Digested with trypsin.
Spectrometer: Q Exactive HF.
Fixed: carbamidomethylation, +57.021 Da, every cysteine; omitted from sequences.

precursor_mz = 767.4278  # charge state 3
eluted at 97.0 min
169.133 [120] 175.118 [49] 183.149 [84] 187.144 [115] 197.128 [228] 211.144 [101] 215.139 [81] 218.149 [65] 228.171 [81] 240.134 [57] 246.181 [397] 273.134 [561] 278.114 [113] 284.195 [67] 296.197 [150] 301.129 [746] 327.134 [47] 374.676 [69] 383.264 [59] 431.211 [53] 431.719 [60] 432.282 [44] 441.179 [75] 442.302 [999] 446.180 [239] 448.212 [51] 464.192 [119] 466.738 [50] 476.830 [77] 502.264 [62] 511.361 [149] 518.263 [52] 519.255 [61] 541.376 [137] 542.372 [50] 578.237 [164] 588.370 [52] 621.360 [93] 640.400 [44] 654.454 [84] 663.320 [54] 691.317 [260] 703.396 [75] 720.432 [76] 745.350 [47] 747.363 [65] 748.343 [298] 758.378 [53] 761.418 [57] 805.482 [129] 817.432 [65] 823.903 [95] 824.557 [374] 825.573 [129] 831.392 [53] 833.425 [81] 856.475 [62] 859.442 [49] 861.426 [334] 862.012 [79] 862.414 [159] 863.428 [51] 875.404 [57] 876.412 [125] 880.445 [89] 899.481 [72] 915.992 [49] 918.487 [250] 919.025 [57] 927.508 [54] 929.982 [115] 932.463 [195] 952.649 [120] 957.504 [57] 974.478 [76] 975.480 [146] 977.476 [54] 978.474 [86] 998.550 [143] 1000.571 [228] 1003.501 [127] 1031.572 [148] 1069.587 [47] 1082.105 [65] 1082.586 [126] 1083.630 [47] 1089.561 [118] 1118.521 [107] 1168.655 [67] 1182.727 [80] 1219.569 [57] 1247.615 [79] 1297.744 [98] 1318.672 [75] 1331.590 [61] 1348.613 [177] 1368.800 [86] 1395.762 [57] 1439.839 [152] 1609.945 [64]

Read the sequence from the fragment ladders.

The uncharged mass of the precursor at m/z 767.4278 (3+) is 2299.262 Da.

y series read C-terminus first; origin at water plus a proton (19.018):
y2 246.181: +227.163 = a gap consistent with K + V
y4 442.302: +196.121 = a gap consistent with P + V
y5 541.376: +99.074 = V
y6 654.454: +113.078 = L/I
y8 824.557: +170.103 = a gap consistent with A + V, or G + L/I
y9 952.649: +128.092 = K
y11 1182.727: +230.078 = a gap consistent with E + T
y ion 1368.800: +186.073 = a gap consistent with W, or A + D, or E + G
y ion 1439.839: +71.039 = A
y ion 1609.945: +170.106 = a gap consistent with A + V, or G + L/I
From the final y ion to the full peptide (MH+): 690.32 = residues not identified by this step

From a start of one proton (1.007), the b ions read from the N-terminal end:
b2 301.129: +300.122 = a gap consistent with H + Y, or N + W
b3 464.192: +163.063 = Y
b4 578.237: +114.045 = N
b5 691.317: +113.080 = L/I
b6 748.343: +57.026 = G
b7 861.426: +113.083 = L/I
b8 932.463: +71.037 = A
b9 1003.501: +71.038 = A
b10 1118.521: +115.020 = D
b11 1219.569: +101.048 = T
b12 1348.613: +129.044 = E

That gives [300.122]YNLGLAADTEK[170.103]LV[196.121][227.163]; these steps do not settle the rest. L stands for leucine or isoleucine, which have the same mass.

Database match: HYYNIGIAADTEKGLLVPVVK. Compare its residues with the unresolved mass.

The gap of 300.122 is HY, calculated 300.122.
The gap of 170.103 is GL, calculated 170.106.
The gap of 196.121 is PV, calculated 196.121.
The gap of 227.163 is VK, calculated 227.163.
Whole peptide: calculated 2299.258 Da, measured 2299.262.

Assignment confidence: 99%
Peak assignments: {"internal-VP-CO": 169.133, "internal-VP": 197.128, "y2-H2O": 228.171, "y2": 246.181, "a2": 273.134, "internal-YN": 278.114, "internal-IGI": 284.195, "internal-VPV": 296.197, "b2": 301.129, "internal-YY": 327.134, "b6++": 374.676, "internal-GLLV": 383.264, "b7++": 431.211, "internal-YYN": 441.179, "y4": 442.302, "b3-H2O": 446.180, "b3": 464.192, "b8++": 466.738, "y9++": 476.830, "y5": 541.376, "b4": 578.237, "y6": 654.454, "a5": 663.320, "b5": 691.317, "y14++": 720.432, "b6": 748.343, "b14-H2O++": 758.378, "parent-H2O+++": 761.418, "y16++": 805.482, "b15++": 823.903, "y8": 824.557, "a7": 833.425, "b7": 861.426, "y17++": 862.012, "b16++": 880.445, "y18++": 919.025, "b17++": 929.982, "b8": 932.463, "y9": 952.649, "y19++": 1000.571, "b9": 1003.501, "y20++": 1082.105, "b10": 1118.521, "y11": 1182.727, "b11": 1219.569, "b12-NH3": 1331.590, "b12": 1348.613, "y13": 1368.800, "y14": 1439.839, "y16": 1609.945}